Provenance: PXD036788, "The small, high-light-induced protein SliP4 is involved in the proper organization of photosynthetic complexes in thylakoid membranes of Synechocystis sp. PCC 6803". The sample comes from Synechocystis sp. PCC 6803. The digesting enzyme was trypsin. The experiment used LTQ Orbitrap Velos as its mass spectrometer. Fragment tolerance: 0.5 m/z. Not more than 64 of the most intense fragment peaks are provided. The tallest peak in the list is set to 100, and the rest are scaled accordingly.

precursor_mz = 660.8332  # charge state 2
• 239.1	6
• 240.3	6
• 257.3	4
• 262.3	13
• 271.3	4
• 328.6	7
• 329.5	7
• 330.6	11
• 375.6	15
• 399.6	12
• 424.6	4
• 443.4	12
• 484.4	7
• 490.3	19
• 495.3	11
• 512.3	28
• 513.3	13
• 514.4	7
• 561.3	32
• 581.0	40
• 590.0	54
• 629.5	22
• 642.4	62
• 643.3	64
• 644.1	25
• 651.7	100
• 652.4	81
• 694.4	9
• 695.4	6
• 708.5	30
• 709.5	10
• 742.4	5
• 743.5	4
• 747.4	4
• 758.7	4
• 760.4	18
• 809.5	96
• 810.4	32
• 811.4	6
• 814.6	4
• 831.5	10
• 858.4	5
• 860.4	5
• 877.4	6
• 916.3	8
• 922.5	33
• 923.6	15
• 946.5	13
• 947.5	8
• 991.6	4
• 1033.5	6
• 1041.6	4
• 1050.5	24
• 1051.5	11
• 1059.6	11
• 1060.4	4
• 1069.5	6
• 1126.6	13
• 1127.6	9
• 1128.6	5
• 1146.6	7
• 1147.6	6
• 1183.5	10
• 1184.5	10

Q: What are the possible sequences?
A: AAQQLTM(ox)ADLSR
Reliability: 0.99

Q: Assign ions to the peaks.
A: y2 at 262.3 | b3 at 271.3 | a5 at 484.4 | y4 at 490.3 | b5-NH3 at 495.3 | b5 at 512.3 | b5 isotope at 513.3 | y5 at 561.3 | y10-H2O++ at 581.0 | y10++ at 590.0 | parent-H2O++ at 651.7 | y6 at 708.5 | y6 isotope at 709.5 | b7-H2O at 742.4 | b7 at 760.4 | y7 at 809.5 | y7 isotope at 810.4 | b8-NH3 at 814.6 | b8 at 831.5 | y8 at 922.5 | y8 isotope at 923.6 | b9 at 946.5 | b9 isotope at 947.5 | y9-NH3 at 1033.5 | b10-H2O at 1041.6 | y9 at 1050.5 | y9 isotope at 1051.5 | b10 at 1059.6 | b10 isotope at 1060.4 | b11 at 1146.6 | b11 isotope at 1147.6

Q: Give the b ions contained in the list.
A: b3, b5, b7, b8, b9, b10 and b11.

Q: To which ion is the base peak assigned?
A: Ion parent-H2O++ is the peak at m/z 651.7: the whole peptide after loss of water.

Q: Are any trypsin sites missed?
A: No, none.